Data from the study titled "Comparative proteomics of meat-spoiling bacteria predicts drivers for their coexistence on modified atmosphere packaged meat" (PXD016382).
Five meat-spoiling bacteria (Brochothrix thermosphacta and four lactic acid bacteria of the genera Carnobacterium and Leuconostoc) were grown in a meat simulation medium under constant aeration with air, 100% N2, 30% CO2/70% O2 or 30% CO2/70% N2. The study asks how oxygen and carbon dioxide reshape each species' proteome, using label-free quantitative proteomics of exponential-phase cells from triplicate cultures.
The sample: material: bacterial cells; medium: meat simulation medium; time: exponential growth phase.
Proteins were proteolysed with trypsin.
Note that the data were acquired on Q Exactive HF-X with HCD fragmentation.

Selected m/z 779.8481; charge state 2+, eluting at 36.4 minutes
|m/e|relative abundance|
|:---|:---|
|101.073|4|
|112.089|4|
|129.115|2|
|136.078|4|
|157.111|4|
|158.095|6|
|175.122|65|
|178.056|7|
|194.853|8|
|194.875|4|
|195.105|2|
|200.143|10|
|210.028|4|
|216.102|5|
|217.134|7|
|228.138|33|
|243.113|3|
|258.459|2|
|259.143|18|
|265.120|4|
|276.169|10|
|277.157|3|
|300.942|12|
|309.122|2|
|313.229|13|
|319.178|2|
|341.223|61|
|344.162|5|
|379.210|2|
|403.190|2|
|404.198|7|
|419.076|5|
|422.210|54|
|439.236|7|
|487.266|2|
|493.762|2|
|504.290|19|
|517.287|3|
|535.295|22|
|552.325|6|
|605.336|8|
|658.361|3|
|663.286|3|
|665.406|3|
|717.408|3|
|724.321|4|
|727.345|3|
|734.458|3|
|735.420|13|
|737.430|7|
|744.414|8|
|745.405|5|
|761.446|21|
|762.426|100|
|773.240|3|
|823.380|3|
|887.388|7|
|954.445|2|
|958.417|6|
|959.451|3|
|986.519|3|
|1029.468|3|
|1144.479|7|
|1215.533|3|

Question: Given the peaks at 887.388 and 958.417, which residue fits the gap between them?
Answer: The gap comes to 71.029. The residue that fits is alanine (A), residue mass 71.037.

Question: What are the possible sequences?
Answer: TNQADAAYLEM(+15.99)C(+57.02)R
Chance of being right: 0.99

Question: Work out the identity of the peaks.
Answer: {"y1": 175.12, "y5": 724.32, "y6": 887.39, "y7": 958.42, "y8": 1029.47, "y10": 1215.53, "b2": 216.10, "b3": 344.16, "y1-H2O": 157.11, "y1-NH3": 158.10, "immonium Q": 101.07, "immonium R-NH3": 112.09, "immonium R": 129.12, "immonium Y": 136.08}